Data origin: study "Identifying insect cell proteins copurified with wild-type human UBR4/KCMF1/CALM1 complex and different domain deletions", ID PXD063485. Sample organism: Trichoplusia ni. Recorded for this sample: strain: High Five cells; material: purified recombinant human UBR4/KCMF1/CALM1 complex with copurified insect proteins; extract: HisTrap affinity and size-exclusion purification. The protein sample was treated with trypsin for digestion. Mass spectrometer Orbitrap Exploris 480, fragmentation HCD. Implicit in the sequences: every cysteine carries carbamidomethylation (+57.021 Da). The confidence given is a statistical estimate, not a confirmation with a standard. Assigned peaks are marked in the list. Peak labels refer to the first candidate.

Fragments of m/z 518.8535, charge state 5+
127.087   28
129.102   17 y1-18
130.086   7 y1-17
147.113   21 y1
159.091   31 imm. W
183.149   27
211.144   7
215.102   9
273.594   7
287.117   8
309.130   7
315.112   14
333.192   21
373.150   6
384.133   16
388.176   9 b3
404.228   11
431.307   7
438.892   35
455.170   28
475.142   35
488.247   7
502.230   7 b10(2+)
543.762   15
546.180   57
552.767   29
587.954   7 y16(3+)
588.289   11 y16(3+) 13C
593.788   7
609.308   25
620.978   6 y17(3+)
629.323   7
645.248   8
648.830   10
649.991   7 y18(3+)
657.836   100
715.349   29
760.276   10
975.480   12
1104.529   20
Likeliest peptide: RCAPSASVSSGREWSEHISSSGKK
Estimated confidence: fairly high
Modified residues: only the fixed ones
Elemental formula: C106H172N36O38S
Monoisotopic mass: 2589.2354 Da
Precursor mass error: -1.6 ppm
Protein: WW domain-containing adapter protein with coiled-coil homolog isoform X1 (LOC113495976, A0A7E5VR94)
Residues: 159-182
Precursor neutral mass: 2589.231 Da